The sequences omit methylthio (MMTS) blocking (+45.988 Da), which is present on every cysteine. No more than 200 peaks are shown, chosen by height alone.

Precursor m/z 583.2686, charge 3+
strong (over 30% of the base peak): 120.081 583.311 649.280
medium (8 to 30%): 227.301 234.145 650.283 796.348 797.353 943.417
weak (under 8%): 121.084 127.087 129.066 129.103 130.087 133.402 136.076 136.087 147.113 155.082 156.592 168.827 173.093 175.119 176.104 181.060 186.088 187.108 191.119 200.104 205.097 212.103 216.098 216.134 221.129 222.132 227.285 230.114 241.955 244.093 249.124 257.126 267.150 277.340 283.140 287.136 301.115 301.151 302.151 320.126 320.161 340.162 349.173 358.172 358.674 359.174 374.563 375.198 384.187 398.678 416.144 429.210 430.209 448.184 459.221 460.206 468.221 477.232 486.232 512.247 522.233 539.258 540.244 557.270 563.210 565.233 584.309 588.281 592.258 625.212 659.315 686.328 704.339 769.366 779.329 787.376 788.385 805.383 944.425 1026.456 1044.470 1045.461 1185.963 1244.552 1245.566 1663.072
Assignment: AGATGQAFTFFGDQDSK (0.99)
Elemental formula: C77H110N20O27
Calculated mass: 1746.7849 Da
Error: -0.5 ppm
Share of listed intensity explained: 76%
Observed mass: 1746.784 Da
Residues whose order the peaks leave open: A1-G2
Identified fragments: [(120.081, "imm(F)"), (121.084, "imm(F)+i"), (129.066, "b2"), (129.103, "y1-H2O"), (130.087, "y1-NH3"), (147.113, "y1"), (155.082, "int(AT-H2O)"), (173.093, "int(AT)"), (186.088, "int(GQ)"), (200.104, "b3"), (205.097, "int(FG)"), (216.098, "int(DQ-CO)"), (216.134, "y2-H2O"), (221.129, "int(FT-CO)"), (222.132, "int(FT-CO)+i"), (230.114, "y4-H2O²⁺"), (234.145, "y2"), (244.093, "int(DQ)"), (249.124, "int(FT)"), (257.126, "int(GQA)"), (283.140, "b4-H2O"), (287.136, "int(TGQ)"), (301.115, "int(GDQ)"), (301.151, "b4"), (302.151, "int(AFT-H2O)"), (320.126, "int(FGD)"), (320.161, "int(AFT)"), (340.162, "b5-H2O"), (349.173, "y3"), (358.172, "b5"), (398.678, "y7²⁺"), (416.144, "int(GDQD)"), (448.184, "int(FGDQ)"), (459.221, "y4-H2O"), (460.206, "y4-NH3"), (468.221, "b6-H2O"), (477.232, "y4"), (486.232, "b6"), (539.258, "b7-H2O"), (540.244, "b7-NH3"), (557.270, "b7"), (592.258, "y5"), (649.280, "y6"), (650.283, "y6+i"), (686.328, "b8-H2O"), (704.339, "b8"), (779.329, "y7-NH3"), (787.376, "b9-H2O"), (788.385, "b9-H2O+i"), (796.348, "y7"), (797.353, "y7+i"), (805.383, "b9"), (943.417, "y8"), (944.425, "y8+i"), (1026.456, "y9-H2O"), (1044.470, "y9"), (1244.552, "y11-H2O"), (1245.566, "y11-H2O+i")]

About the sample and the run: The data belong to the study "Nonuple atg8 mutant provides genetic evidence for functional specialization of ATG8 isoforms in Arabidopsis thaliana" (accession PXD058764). Species of origin: Arabidopsis thaliana. Proteolysis: trypsin. Recorded with HCD fragmentation (instrument: Orbitrap Exploris 480).